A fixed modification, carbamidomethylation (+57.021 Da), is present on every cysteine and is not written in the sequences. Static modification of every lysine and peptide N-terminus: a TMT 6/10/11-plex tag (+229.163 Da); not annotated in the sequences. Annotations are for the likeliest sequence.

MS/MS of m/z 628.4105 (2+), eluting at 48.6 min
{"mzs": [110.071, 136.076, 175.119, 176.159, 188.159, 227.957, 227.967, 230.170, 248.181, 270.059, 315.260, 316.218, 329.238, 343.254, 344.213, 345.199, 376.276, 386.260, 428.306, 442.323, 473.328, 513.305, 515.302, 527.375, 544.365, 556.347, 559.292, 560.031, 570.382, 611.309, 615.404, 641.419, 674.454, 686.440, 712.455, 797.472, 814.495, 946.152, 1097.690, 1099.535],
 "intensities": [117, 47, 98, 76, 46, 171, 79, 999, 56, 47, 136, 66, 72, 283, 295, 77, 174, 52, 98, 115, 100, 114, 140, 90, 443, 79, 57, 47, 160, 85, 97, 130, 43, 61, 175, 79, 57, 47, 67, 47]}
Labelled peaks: 230.170 whole tag; 315.260 a1; 343.254 b1; 376.276 y1; 442.323 b2; 544.365 y3; 570.382 b3; 615.404 y4; 641.419 b4; 686.440 y5; 712.455 b5; 797.472 y6-NH3; 814.495 y6
ID: LVQAAPAK
Assignment confidence: very high
Other contenders: n/a
Modified residues: only the fixed ones
Chemical formula: C52[13C]8H104N12[15N]2O14
Mass error: -0.1 ppm
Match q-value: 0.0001
Protein match: NADH dehydrogenase (Ubiquinone) 13 kDa B subunit (ND-13B, Q9VTB4)
Protein's organism: Drosophila melanogaster
Stretches of unproven order: P6-A7

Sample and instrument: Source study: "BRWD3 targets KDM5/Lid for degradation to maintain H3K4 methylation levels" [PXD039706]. Material from Drosophila melanogaster was analysed. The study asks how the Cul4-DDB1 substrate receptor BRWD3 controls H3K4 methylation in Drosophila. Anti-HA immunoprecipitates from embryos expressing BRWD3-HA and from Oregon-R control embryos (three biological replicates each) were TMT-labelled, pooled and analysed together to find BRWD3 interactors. Sample conditions: material: embryos; time: 18-24 h after egg laying; extract: anti-HA immunoprecipitation; mixed conditions: BRWD3-HA IP and Oregon-R control IP, 3 replicates each. The protease used was trypsin. Acquisition: HCD on Orbitrap Fusion.